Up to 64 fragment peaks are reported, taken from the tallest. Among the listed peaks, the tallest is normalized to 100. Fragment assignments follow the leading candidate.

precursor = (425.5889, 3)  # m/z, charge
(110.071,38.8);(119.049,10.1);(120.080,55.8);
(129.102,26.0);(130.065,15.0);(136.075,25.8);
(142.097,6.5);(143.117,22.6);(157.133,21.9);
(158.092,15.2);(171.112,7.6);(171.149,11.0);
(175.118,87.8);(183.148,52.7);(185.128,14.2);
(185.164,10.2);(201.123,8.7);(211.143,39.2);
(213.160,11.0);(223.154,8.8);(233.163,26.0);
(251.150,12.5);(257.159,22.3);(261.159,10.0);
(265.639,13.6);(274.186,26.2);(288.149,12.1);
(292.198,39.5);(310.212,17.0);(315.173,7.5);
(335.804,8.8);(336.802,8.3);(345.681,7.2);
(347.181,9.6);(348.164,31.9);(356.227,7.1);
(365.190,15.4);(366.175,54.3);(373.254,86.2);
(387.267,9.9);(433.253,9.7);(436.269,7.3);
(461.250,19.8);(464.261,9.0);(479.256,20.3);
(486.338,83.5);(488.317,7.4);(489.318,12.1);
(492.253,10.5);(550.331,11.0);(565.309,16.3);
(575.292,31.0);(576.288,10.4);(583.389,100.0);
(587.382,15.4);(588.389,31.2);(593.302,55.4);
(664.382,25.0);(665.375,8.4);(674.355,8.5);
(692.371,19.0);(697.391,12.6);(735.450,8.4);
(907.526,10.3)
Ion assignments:
y5 583.39
y1 175.12
y3 373.25
y4 486.34
b5 593.30
b3 366.18
internal PL-CO 183.15
y5++ 292.20
internal PL 211.14
H immonium 110.07
b3-H2O 348.16
b5-H2O 575.29
y2 274.19
y2-NH3 257.16
b4 479.26
b4-H2O 461.25
b6 692.37
internal VPL 310.21
a5 565.31
internal HIN 365.19
y1-NH3 158.09
internal HI 251.15
b5-H2O++ 288.15
internal LV 213.16
internal LV-CO 185.16
internal VHIN 464.26
internal HI-CO 223.15
a2 201.12
b6-H2O 674.36
y3-NH3 356.23
Candidate: EVHINVPLVVR, 99%
Modifications: none; Calculated monoisotopic mass: 1273.7507 Da; Precursor error: -4.5 ppm; Backbone bonds with an ion: 8 of 10; Protein match: Succinate--CoA ligase [ADP-forming] subunit beta (sucC, A0A0K2G945); Position in protein: 341-351; Protein's organism: Nitrospira moscoviensis; Observed mass: 1273.745 Da; Order not shown by the fragments: E1-H3

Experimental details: Origin (species): Nitrospira moscoviensis. Experimental condition: run type: fraction series; strain: M-1; genome: NZ_CP011801.1; material: cells; medium: NOB mineral salts medium with nitrite; setting: membrane bioreactor, steady state; extract: soluble protein fraction, high pH reversed-phase fractionated; fraction: high pH fraction 8. Peptides were produced with trypsin as the protease. Spectra were acquired on Q Exactive.